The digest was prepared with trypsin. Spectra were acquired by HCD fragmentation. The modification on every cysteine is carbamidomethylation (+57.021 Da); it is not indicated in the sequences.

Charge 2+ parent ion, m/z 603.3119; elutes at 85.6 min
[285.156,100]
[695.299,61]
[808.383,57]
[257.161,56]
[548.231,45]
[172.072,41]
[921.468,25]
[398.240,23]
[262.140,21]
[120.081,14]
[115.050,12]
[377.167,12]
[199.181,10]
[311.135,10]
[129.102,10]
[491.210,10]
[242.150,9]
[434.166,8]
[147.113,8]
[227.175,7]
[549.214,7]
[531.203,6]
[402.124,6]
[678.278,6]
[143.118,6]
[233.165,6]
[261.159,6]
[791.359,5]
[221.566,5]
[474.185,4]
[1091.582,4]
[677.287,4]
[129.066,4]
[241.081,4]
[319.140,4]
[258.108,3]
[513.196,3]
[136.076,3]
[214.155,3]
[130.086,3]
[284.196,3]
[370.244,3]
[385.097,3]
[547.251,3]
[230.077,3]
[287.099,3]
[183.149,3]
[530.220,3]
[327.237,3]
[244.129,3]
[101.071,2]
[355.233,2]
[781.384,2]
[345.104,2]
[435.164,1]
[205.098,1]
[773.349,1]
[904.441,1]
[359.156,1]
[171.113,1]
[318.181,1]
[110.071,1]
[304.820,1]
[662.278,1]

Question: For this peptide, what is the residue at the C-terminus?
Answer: Lysine [K].

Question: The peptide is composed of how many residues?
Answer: Its length is 11 residues.

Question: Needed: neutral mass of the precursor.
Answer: Computed: 1204.609 Da. Method: (m/z − 1.00728) × 2.

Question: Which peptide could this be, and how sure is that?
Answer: {"[+43.0058]-AGLILFGNDDK": 0.99}

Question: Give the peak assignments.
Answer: b3 at 285.156, y6 at 695.299, y7 at 808.383, a3 at 257.161, y5 at 548.231, b2 at 172.072, y8 at 921.468, b4 at 398.240, y2 at 262.140, immonium F at 120.081, b1 at 115.050, y3 at 377.167, internal LI-28 at 199.181, y1-18 at 129.102, y4 at 491.210, internal FGND at 434.166, y1 at 147.113, internal LI at 227.175, y5-17 at 531.203, internal GNDD at 402.124, y6-17 at 678.278, internal GL-28 at 143.118, internal LF-28 at 233.165, internal LF at 261.159, y7-17 at 791.359, y4-17 at 474.185, y10 at 1091.582, y6-18 at 677.287, internal FGN at 319.140, y1-17 at 130.086, internal GLI at 284.196, a4 at 370.244, internal ND at 230.077, internal GND at 287.099, y5-18 at 530.220, y2-18 at 244.129, internal NDD at 345.104, internal FG at 205.098, y8-17 at 904.441, y3-18 at 359.156, internal GL at 171.113, internal LFG at 318.181

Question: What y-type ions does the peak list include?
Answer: y1, y2, y3, y4, y5, y6, y7, y8 and y10.

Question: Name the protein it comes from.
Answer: Cytosolic 10-formyltetrahydrofolate dehydrogenase (ALDH1L1, O75891), residues 275 to 285.

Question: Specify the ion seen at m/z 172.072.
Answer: What appears at m/z 172.072 is b2, namely the first 2 residues (AG), charge 1+.